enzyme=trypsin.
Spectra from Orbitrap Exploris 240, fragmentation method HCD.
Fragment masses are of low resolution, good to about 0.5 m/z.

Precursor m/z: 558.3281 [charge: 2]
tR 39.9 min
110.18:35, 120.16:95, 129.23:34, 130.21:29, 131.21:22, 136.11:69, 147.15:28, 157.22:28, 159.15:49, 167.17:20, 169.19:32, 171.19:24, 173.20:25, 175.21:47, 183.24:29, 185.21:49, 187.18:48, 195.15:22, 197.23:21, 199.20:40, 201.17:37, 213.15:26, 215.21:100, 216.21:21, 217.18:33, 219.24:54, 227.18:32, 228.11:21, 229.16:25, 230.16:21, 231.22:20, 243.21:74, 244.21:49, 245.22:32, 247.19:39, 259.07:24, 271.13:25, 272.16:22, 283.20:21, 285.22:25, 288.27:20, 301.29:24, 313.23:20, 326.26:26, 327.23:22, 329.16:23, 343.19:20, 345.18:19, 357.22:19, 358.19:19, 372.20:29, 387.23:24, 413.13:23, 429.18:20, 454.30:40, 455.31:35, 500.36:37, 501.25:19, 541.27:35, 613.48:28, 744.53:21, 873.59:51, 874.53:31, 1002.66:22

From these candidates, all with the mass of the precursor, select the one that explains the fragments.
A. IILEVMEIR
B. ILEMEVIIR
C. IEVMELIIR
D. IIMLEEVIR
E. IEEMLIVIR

Choice E, IEEMLIVIR. The b and y ions that match come to 4 for A, 5 for B, 5 for C, 7 for D and 10 for E.

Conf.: 0.99
Explained peaks: 157.22 = y1-18, 175.21 = y1, 215.21 = a2, 243.21 = b2, 288.27 = y2, 372.20 = b3, 387.23 = y3, 500.36 = y4, 613.48 = y5, 744.53 = y6, 873.59 = y7, 874.53 = y7 M+1, 1002.66 = y8